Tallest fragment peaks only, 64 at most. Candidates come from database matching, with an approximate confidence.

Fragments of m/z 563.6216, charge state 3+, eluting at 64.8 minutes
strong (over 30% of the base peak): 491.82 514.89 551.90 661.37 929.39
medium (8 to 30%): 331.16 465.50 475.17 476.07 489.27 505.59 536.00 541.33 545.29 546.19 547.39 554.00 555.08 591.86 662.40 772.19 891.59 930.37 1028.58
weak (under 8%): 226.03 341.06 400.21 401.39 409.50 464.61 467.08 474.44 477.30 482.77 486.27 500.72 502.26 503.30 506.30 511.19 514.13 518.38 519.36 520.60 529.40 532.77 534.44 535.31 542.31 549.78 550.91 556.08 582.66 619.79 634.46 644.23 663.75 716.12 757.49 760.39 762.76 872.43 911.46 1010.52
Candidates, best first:
1. QITWDLDGVTADQVK - 99%
Mods: none | Chemical formula: C74H117N19O26 | Precursor mass error: +0.7 ppm | Bond coverage: 7 of 14 | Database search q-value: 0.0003 | Source protein: Triosephosphate isomerase (tpiA, A0A1M6EEZ5) | Organism: Butyrivibrio fibrisolvens | Order taken from the database: Q1-W4, T10-A11, D12-K15
Identified fragments:
ion	m/z
y6++	331.16
b8++	465.50
y4	489.27
b9++	514.89
b4	529.40
b11-H2O++	591.86
b5	644.23
y6	661.37
y6 isotope	662.40
b6	757.49
y7	760.39
b14++ or y14-H2O++	772.19
b7	872.43
b8-H2O	911.46
b8	929.39
b8 isotope	930.37
b9-H2O	1010.52
b9	1028.58

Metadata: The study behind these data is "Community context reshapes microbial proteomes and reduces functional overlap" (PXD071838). Proteins were cut into peptides with trypsin. Spectra were acquired by CID fragmentation. Fragment masses are of low resolution, good to about 0.5 m/z.